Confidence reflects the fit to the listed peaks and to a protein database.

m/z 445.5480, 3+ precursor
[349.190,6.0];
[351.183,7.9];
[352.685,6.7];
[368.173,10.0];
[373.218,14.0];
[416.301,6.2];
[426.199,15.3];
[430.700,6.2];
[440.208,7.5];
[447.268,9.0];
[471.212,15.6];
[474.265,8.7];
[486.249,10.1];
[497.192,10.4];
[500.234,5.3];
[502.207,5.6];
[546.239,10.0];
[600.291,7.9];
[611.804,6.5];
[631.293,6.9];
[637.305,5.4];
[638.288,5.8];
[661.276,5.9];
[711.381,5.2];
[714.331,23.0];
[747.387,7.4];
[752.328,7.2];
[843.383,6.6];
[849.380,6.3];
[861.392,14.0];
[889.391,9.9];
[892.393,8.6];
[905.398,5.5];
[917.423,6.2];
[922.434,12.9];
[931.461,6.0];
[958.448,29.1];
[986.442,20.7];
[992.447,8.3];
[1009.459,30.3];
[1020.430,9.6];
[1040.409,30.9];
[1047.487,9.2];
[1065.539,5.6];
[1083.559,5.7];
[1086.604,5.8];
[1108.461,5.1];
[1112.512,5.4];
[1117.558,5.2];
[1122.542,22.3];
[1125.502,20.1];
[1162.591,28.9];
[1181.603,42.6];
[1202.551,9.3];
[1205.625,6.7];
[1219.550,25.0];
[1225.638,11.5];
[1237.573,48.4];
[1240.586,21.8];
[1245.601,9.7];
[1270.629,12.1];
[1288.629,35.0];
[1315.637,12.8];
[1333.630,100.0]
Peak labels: 349.190 (y3) | 486.249 (y4) | 600.291 (y5) | 714.331 (y6) | 426.199 (y7(2+)) | 922.434 (y8) | 1009.459 (y9) | 1122.542 (y10) | 1237.573 (y11) | 368.173 (b7(2+)) | 849.380 (b8) | 986.442 (b9) | 905.398 (y8-17) | 1219.550 (y11-18) | 958.448 (a9) | 497.192 (internal-NNHM)
Possible sequences:
#1 PDLSAHNNHMAK, 99%
PTMs: none
Formula: C55H87N19O18S
Theoretical neutral mass: 1333.6197 Da
Matched intensity: 32%
Bonds covered: 9 of 11
Neutral mass: 1333.622 Da
Specificity: one end was not made by the enzyme

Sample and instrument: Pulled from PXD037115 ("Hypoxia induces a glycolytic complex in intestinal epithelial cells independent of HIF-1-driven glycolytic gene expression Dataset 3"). Derived from Homo sapiens. Recorded for this sample: strain: Caco-2; material: cells. Digestion enzyme: trypsin. Data acquired on Q Exactive. Fragment m/z values are singly charged equivalents where a charge could be assigned, and as recorded otherwise.